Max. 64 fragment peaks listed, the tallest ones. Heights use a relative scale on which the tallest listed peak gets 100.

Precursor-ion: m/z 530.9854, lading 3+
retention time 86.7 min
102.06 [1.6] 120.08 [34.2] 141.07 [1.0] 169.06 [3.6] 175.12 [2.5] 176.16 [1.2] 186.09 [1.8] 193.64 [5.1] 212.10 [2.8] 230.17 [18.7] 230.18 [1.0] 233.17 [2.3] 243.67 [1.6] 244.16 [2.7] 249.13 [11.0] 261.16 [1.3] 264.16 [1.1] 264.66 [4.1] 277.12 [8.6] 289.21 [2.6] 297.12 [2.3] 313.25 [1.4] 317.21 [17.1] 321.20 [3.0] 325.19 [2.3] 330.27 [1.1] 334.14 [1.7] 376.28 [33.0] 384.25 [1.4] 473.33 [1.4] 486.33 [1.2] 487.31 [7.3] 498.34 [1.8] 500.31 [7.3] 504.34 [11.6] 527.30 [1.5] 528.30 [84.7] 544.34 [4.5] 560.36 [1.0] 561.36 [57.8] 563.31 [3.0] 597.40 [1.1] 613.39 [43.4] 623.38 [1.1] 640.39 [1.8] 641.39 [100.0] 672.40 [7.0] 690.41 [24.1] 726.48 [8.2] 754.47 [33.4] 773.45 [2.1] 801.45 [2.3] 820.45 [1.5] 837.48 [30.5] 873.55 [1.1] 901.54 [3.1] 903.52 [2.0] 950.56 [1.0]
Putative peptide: (+229.16)-SPNLIFEGQK(+229.16)
ID confidence: confident
Mods: a TMT 6/10/11-plex tag on the N-terminus and a TMT 6/10/11-plex tag on K10
Calculated monoisotopic mass: 1589.9183 Da
Precursor error: +10.1 ppm
Explained intensity: 92%
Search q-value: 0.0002
Peaks accounted for: y(1) = 376.28, y(2) = 504.34, y(3) = 561.36, y(4) = 690.41, y(5) = 837.48, y(6) = 950.56, b(1) = 317.21, b(3) = 528.30, b(4) = 641.39, b(5) = 754.47, b(6) = 901.54, y(2)-H2O = 486.33, y(2)-NH3 = 487.31, y(2)-NH3++ = 244.16, y(3)-NH3 = 544.34, y(4)-H2O = 672.40, y(5)-NH3 = 820.45, b(4)-H2O = 623.38, a(1) = 289.21, a(3) = 500.31, a(4) = 613.39, a(5) = 726.48, a(6) = 873.55, internal GQ = 186.09, internal PN = 212.10, internal IF-CO = 233.17, internal FE-CO = 249.13, internal IF = 261.16, internal FE = 277.12, internal PNL = 325.19, internal FEG = 334.14, immonium E = 102.06, immonium F = 120.08, cleaved tag = 230.17

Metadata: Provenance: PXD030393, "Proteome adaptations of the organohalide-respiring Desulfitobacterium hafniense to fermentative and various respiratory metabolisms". In terms of species, the sample is from Desulfitobacterium hafniense DCB-2. Experimental condition: strain: DCB-2; material: cells; extract: OFF-Gel peptide fraction; fraction: 07. Digested with trypsin. MS2 spectra: HCD, acquired on Orbitrap Fusion Lumos.